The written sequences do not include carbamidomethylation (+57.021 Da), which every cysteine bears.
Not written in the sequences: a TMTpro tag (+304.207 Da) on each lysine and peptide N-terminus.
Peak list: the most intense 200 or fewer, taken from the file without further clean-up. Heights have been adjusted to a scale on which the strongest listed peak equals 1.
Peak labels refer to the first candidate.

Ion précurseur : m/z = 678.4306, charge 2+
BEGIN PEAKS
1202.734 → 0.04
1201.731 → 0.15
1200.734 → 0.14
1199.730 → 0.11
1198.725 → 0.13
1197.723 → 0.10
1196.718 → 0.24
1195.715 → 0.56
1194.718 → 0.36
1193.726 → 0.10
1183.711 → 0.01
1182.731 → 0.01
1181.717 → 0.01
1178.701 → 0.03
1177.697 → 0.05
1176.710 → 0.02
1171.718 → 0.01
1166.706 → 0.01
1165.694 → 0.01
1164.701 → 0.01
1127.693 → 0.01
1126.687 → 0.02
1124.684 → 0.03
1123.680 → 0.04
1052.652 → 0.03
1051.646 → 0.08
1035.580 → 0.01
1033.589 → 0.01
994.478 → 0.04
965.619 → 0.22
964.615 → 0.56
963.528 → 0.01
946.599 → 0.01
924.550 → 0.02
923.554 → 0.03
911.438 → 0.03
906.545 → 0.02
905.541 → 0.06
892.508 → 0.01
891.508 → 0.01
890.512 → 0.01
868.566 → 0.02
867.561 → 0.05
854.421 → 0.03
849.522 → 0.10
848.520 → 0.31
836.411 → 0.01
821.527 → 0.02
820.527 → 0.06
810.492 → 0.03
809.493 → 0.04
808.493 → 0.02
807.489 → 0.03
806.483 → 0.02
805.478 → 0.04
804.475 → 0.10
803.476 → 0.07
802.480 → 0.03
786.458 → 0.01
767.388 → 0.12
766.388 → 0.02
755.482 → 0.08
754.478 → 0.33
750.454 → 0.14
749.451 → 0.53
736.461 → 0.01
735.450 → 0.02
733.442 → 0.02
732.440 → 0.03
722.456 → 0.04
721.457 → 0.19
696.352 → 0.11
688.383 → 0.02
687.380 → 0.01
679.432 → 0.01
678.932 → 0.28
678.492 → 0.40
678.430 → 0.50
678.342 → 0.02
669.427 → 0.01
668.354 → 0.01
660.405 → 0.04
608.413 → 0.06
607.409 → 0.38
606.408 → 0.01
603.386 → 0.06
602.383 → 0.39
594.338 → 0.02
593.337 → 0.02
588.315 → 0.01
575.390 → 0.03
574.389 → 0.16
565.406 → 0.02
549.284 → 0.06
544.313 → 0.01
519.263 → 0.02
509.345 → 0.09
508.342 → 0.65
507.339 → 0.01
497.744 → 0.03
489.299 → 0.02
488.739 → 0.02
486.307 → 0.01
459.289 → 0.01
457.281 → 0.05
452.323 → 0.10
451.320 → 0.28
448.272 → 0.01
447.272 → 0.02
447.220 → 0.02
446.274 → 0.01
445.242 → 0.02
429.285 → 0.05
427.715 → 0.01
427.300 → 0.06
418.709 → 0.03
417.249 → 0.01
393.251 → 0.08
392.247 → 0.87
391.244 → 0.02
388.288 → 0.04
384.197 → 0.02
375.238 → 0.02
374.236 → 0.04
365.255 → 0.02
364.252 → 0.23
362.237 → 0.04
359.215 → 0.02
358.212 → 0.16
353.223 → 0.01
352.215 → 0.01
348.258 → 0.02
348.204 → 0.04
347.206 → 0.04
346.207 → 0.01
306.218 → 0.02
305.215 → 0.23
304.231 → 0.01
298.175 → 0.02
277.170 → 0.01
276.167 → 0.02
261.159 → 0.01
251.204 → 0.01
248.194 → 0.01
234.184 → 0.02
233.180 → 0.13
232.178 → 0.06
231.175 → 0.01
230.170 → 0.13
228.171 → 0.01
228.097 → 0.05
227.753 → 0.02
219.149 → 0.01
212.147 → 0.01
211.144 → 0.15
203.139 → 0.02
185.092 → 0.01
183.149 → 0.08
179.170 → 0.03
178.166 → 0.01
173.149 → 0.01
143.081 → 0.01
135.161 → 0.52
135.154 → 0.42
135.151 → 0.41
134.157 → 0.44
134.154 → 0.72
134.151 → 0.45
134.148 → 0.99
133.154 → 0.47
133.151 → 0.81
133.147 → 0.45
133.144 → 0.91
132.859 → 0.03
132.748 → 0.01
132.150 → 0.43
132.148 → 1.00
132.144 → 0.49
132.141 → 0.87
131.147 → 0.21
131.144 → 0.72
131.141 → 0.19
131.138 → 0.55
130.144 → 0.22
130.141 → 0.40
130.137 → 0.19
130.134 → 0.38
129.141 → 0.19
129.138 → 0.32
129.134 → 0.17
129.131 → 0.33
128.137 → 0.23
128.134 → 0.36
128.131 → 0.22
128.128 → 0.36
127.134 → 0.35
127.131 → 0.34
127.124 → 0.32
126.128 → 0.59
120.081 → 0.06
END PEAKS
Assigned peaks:
y1+	451.32
y2+	508.34
y3+	607.41
y4+	754.48
y5+	867.56
y6+	964.62
b1+	392.25
b2+	489.30
b3+	602.38
b4+	749.45
b5+	848.52
b6+	905.54
a1+	364.25
a3+	574.39
a4+	721.46
a5+	820.53
prec-H2O++	669.43
prec++	678.43
PL-CO internal	183.15
PL internal	211.14
LF internal	261.16
PLF internal	358.21
LFVG internal	417.25
PLFV internal	457.28
imm. F	120.08
whole tag	305.22
reporter	126.13
reporter	127.12
reporter	127.13
reporter	127.13
reporter	128.13
reporter	128.13
reporter	128.13
reporter	128.14
reporter	129.13
reporter	129.13
reporter	129.14
reporter	129.14
reporter	130.13
reporter	130.14
reporter	130.14
reporter	130.14
reporter	131.14
reporter	131.14
reporter	131.14
reporter	131.15
reporter	132.14
reporter	132.14
reporter	132.15
reporter	132.15
reporter	133.14
reporter	133.15
reporter	133.15
reporter	133.15
reporter	134.15
reporter	134.15
reporter	134.15
reporter	134.16
reporter	135.15
reporter	135.15
reporter	135.16
PL internal M+1	212.15
whole tag M+1	306.22
PLF internal M+1	359.22
a1+ M+1	365.26
b1+ M+1	393.25
y1+ M+1	452.32
y2+ M+1	509.35
a3+ M+1	575.39
b3+ M+1	603.39
y3+ M+1	608.41
prec++ M+1	678.93
prec++ M+2	679.43
a4+ M+1	722.46
b4+ M+1	750.45
y4+ M+1	755.48
a5+ M+1	821.53
b5+ M+1	849.52
y5+ M+1	868.57
b6+ M+1	906.55
y6+ M+1	965.62
Candidate peptides:
1. SPLFVGK [high]
Modifications: only the fixed ones | Monoisotopic mass: 1354.8470 Da | Precursor mass error: -0.2 ppm | Backbone bonds with an ion: 6 of 6 | Taxon: Bos taurus | Residues the ladder does not order: none

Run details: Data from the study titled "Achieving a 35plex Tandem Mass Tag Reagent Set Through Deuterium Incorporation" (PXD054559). The sample was obtained from Homo sapiens. Recorded for this sample: material: cells. The protein sample was treated with trypsin for digestion. Precursors were fragmented using HCD.